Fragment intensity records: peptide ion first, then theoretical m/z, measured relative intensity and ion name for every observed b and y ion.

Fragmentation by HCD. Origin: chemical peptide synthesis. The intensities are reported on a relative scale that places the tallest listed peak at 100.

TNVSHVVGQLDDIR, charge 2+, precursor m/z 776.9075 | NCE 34
175.119(29) = y1
216.098(47) = b2
288.203(100) = y2
315.166(10) = b3
402.198(4) = b4
403.230(14) = y3
518.257(2) = y4
539.257(23) = b5
576.312(10) = y10^2+
619.828(4) = y11^2+
631.341(6) = y5
638.326(28) = b6
669.362(4) = y12^2+
737.394(8) = b7
759.400(7) = y6
816.421(50) = y7
915.489(73) = y8
1014.558(40) = y9
1151.617(18) = y10
1238.649(20) = y11
1265.612(4) = b12
1337.717(4) = y12

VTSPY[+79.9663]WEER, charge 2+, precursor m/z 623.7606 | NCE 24
175.119(2) = y1
201.123(12) = b2
304.162(4) = y2
433.204(1) = y3
480.187(76) = y6^2+
523.703(100) = y7^2+
574.226(12) = y8^2+
619.283(4) = y4
862.313(3) = y5
959.366(29) = y6
1046.398(31) = y7
1147.446(3) = y8

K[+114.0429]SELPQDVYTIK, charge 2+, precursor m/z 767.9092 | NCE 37
147.113(31) = y1
260.197(20) = y2
330.177(16) = b2
361.245(21) = y3
456.725(5) = b7^2+
459.220(26) = b3
524.308(41) = y4
572.304(26) = b4
623.376(25) = y5
738.403(13) = y6
866.462(6) = y7
912.442(11) = b7
963.515(100) = y8
1011.511(8) = b8
1076.599(18) = y9
1205.641(9) = y10
1292.673(15) = y11